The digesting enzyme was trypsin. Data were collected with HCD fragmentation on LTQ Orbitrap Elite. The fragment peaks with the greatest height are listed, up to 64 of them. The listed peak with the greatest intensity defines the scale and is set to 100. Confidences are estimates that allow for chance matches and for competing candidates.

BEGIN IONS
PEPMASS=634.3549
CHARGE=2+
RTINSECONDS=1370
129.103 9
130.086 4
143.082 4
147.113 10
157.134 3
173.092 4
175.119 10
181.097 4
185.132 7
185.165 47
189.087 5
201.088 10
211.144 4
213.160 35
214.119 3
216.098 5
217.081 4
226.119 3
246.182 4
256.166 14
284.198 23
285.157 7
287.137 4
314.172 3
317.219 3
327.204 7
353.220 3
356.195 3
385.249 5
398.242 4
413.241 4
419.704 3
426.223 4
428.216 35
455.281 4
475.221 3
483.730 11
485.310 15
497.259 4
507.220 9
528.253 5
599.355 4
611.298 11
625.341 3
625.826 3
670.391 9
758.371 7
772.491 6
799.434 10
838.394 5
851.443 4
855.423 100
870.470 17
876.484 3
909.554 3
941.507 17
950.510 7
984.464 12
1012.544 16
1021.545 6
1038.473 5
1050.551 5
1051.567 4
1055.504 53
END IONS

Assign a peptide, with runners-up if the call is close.
AAIAAAEANPQLK (0.99)

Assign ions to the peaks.
mz,ion
147.11,y1
485.31,y4
599.36,y5
670.39,y6
799.43,y7
870.47,y8
941.51,y9
1012.54,y10
143.08,b2
256.17,b3
327.20,b4
398.24,b5
129.10,y1-H2O
130.09,y1-NH3
214.12,internal AAA

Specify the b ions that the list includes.
b2, b3, b4 and b5.

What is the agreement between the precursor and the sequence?
Theory gives m/z 634.3539; the error is then +1.6 ppm.

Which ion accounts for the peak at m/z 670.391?
The ion at m/z 670.391 is y6, corresponding to the last 6 residues (ANPQLK), charge 1+.

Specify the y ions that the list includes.
y1, y4, y5, y6, y7, y8, y9 and y10.